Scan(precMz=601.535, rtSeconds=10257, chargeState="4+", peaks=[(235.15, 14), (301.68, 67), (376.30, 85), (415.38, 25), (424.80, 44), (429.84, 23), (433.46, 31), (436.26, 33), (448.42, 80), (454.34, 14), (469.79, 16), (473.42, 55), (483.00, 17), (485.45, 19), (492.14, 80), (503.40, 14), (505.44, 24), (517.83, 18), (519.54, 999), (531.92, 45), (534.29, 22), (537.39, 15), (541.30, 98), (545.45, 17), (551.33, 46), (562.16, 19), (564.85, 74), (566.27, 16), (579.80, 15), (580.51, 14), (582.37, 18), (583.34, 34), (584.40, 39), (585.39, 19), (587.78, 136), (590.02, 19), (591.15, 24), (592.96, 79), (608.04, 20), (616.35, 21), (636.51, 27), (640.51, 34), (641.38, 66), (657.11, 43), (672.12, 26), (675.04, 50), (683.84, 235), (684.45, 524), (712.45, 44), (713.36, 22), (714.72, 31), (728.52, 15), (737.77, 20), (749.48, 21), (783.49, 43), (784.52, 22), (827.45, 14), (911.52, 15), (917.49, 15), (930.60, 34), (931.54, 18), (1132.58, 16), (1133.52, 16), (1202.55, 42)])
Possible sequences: {"[TMT6plex]-SYTFHGDPHAMFAEFFGGR": 0.99}
Modified residues: a TMT 6/10/11-plex tag on the N-terminus
Formula: C109[13C]4H152N27[15N]O29S
Calculated monoisotopic mass: 2402.1105 Da
Explained intensity: 47%
Backbone bonds with an ion: 8 of 18
Source protein: DnaJ homolog subfamily B member 1 (DNAJB1, P25685)
Protein positions: 91-109
Organism: Homo sapiens
Termini: one end was not made by the enzyme
Residues whose order the peaks leave open: S1-H5, G6-D7, P8-A10, F16-R19
Annotated peaks: b(5)^2 (433.46) | y(4) (436.26) | b(10)^3 (448.42) | b(11)^3 (492.14) | b(7)^2 (519.54) | b(12)^3 (541.30) | y(5) (583.34) | b(10)^2 (672.12) | y(12)^2 (683.84) | y(6) (712.45) | y(6)+i (713.36) | y(7) (783.49) | y(7)+i (784.52) | y(8) (930.60) | y(8)+i (931.54)

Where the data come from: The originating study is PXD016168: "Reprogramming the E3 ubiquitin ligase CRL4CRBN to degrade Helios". organism=Homo sapiens. Urea lysis, reduction/alkylation, methanol/chloroform precipitation, LysC/trypsin digestion, TMT 11-plex labelling, high-pH reversed-phase fractionation into 24 pooled fractions; nanoLC 190 min gradient on Orbitrap Fusion Lumos. Experimental condition: run type: fraction series; strain: Jurkat; material: cells; health: T-cell acute lymphoblastic leukemia cell line; time: 4 hours; tmt channels: vehicle (DMSO) x3, ALV1 1 µM, ALV2 1 µM; fraction: 12. Enzyme used for proteolysis: trypsin. Fragmentation by CID; spectra measured on Orbitrap Fusion Lumos. Fragment masses are of low resolution, good to about 0.5 m/z.